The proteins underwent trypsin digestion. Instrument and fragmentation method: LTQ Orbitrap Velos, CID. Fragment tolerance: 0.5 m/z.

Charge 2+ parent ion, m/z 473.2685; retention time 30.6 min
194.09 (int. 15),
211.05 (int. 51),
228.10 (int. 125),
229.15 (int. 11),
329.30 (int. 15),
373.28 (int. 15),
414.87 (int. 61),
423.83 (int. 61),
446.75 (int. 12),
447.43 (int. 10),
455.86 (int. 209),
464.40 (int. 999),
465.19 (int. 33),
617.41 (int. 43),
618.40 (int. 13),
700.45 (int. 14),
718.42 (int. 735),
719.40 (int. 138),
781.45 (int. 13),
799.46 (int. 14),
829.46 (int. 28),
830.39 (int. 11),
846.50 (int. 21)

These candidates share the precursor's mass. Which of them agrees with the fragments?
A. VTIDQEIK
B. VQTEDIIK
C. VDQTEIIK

Answer: B
Matched b and y ions by option: 4 for A, 8 for B and 4 for C.

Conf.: very high, 99%
What each peak is:
b2-NH3+: 211.05
b2+: 228.10
y3+: 373.28
y7-H2O++: 414.87
y7++: 423.83
parent-H2O++: 464.40
y5+: 617.41
y5+ iso1: 618.40
y6-H2O+: 700.45
y6+: 718.42
y6+ iso1: 719.40
b7-H2O+: 781.45
b7+: 799.46
y7-NH3+: 829.46
y7-NH3+ iso1: 830.39
y7+: 846.50